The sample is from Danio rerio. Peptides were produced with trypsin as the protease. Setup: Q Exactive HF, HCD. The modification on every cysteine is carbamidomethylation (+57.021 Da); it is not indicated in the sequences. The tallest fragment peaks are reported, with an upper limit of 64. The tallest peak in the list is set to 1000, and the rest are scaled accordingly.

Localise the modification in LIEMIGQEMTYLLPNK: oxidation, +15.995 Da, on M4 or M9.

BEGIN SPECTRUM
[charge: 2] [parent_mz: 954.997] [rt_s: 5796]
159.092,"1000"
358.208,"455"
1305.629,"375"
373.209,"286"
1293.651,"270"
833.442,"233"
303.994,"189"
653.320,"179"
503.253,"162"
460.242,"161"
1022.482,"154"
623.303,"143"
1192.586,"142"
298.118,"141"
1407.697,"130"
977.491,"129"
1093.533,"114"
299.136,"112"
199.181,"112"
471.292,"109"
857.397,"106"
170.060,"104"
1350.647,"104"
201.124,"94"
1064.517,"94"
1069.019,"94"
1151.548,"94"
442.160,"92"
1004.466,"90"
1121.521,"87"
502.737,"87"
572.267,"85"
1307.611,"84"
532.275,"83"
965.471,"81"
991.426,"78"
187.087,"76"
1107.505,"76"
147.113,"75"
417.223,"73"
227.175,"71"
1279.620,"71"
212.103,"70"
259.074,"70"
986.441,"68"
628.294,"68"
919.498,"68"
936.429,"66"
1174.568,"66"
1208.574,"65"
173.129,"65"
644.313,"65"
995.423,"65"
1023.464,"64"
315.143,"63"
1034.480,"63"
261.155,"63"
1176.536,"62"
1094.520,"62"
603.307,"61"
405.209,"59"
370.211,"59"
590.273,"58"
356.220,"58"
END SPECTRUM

The signal assigned to b4 at 503.253 and y11 at 1293.651 is compatible with M4 and not with M9. The site is M4, and the peptide is written LIEM[+15.9949]IGQEMTYLLPNK.

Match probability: 0.99
Interpreted peaks: 358.21 [y3]; 1293.65 [y11]; 503.25 [b4]; 199.18 [a2]; 471.29 [y4]; 1307.61 [b11-H2O]; 147.11 [y1]; 227.18 [b2]; 261.16 [y2]; 356.22 [b3]